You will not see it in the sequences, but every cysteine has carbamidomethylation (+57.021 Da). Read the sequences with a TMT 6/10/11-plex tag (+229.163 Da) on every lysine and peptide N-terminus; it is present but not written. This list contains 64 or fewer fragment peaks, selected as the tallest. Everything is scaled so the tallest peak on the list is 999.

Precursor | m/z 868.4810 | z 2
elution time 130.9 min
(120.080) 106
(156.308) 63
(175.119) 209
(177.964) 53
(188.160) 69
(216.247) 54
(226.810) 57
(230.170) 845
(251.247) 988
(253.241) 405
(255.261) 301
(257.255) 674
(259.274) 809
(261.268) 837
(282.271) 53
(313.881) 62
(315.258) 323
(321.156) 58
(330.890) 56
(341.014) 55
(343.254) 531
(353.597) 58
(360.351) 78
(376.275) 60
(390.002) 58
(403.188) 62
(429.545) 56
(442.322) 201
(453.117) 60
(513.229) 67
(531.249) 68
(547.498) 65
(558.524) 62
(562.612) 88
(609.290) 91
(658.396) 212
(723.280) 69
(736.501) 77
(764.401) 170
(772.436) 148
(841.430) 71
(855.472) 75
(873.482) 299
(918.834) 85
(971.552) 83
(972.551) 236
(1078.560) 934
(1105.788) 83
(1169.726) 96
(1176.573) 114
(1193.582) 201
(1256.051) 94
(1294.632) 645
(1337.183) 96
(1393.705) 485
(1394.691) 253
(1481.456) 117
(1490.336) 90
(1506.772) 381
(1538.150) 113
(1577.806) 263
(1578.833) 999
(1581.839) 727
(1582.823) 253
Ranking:
  LVTDNTVLQSGGFR (confidence 50%)
  LVTDNTVIQSGGFR (confidence 50%)
Ions assigned, taking the likeliest candidate:
- 1078.560: y10
- 230.170: whole tag
- 1294.632: y12
- 343.254: b1
- 1393.705: y13
- 315.258: a1
- 873.482: b6
- 972.551: b7
- 658.396: b4
- 175.119: y1
- 1193.582: y11
- 442.322: b2
- 764.401: y7
- 772.436: b5
- 1176.573: y11-NH3
- 120.080: immonium F
- 855.472: b6-H2O

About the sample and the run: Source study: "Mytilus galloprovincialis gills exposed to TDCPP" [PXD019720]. This one is from Mytilus galloprovincialis. Protease: trypsin. Source instrument: LTQ Orbitrap Elite.